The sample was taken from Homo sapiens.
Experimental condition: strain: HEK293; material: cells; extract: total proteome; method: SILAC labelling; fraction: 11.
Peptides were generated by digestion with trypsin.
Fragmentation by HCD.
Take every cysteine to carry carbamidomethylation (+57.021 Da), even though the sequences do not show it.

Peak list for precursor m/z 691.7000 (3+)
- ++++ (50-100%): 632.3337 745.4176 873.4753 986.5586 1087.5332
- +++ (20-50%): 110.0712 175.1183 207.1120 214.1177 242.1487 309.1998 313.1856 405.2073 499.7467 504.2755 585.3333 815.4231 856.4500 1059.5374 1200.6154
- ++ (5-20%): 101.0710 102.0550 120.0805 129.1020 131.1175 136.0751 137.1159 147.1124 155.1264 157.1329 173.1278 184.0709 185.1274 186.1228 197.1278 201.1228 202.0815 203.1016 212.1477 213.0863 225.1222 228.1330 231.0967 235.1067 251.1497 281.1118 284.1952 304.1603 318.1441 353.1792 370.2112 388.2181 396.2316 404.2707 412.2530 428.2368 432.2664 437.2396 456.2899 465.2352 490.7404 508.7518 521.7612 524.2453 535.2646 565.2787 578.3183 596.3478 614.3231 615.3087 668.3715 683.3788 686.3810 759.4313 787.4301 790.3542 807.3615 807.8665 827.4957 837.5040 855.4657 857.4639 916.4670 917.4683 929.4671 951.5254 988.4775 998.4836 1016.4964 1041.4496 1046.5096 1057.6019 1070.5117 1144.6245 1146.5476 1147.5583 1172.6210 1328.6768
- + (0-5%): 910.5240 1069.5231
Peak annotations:
mz,ion
745.4176,y6
873.4753,y7
632.3337,y5
1087.5332,b10
986.5586,y8
815.4231,b7
504.2755,y4
313.1856,internal ALQ
405.2073,y3
499.7467,b9-H2O++
242.1487,internal LQ
585.3333,b5
1059.5374,a10
175.1183,y1
856.4500,y7-NH3
1200.6154,b11
508.7518,b9++
120.0805,b2-NH3++
929.4671,b8
157.1329,internal AL-CO
1016.4964,b9
998.4836,b9-H2O
686.3810,b6
101.0710,imm Q
185.1274,internal AL
231.0967,internal ET
1172.6210,a11
1328.6768,b12
615.3087,y5-NH3
1057.6019,y9
465.2352,b8++
428.2368,y7-H2O++
203.1016,internal ET-CO
102.0550,imm E
173.1278,internal SL-CO
535.2646,b10-H2O++
201.1228,internal SL
614.3231,y5-H2O
304.1603,y2
202.0815,internal NS
1070.5117,b10-NH3
668.3715,b6-H2O
184.0709,internal NS-H2O
213.0863,internal ET-H2O
855.4657,y7-H2O
456.2899,b4
228.1330,internal QV
437.2396,y7++
787.4301,a7
1144.6245,y10
1069.5231,b10-H2O
Candidate peptides:
  VRSLETENSALQLQVTER: 99%
Modifications: none; Error: -3.9 ppm; Share of listed intensity explained: 69%; Bond coverage: 14 of 17; Protein: Lamin-B1 (LMNB1, P20700); Residues whose order the peaks leave open: V1-L4